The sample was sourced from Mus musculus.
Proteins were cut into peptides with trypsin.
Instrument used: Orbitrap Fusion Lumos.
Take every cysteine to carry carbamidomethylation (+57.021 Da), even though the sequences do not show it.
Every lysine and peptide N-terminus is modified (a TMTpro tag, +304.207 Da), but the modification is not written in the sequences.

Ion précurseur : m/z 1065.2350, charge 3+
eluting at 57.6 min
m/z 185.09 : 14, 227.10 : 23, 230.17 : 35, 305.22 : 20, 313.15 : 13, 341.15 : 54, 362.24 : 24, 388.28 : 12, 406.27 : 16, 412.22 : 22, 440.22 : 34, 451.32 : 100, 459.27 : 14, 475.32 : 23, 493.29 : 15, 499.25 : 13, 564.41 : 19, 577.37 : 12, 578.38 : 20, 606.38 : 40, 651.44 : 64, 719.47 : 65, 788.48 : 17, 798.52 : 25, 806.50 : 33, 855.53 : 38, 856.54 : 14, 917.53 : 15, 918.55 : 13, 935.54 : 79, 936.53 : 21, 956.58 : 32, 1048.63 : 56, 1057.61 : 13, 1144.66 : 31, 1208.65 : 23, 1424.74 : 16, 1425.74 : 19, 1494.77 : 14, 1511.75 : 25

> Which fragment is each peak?
451.32: y1, 564.41: y2, 651.44: y3, 798.52: y4, 855.53: y5, 956.58: y6, 1057.61: y7, 1144.66: y8, 406.27: b1, 493.29: b2, 606.38: b3, 719.47: b4, 806.50: b5, 935.54: b6, 1048.63: b7, 1208.65: b8, 1424.74: b10, 1511.75: b11, 788.48: b5-H2O, 917.53: b6-H2O, 578.38: a3, 185.09: internal SP, 227.10: internal PE, 341.15: internal PEN, 440.22: internal PENV, 305.22: cleaved tag, 1425.74: b10 iso1

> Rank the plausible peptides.
TSLLSELCSESPENVVSTTGFSIK
Reliability: 99%
Alternatives: none

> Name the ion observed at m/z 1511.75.
mz=1511.75; ion=b11; description=the first 11 residues (TSLLSELCSES), charge 1+

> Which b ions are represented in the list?
b1, b2, b3, b4, b5, b6, b7, b8, b10 and b11.

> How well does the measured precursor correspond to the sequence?
Calculation gives m/z 1065.2313, hence an error of +3.5 ppm.

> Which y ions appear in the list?
y1, y2, y3, y4, y5, y6, y7 and y8.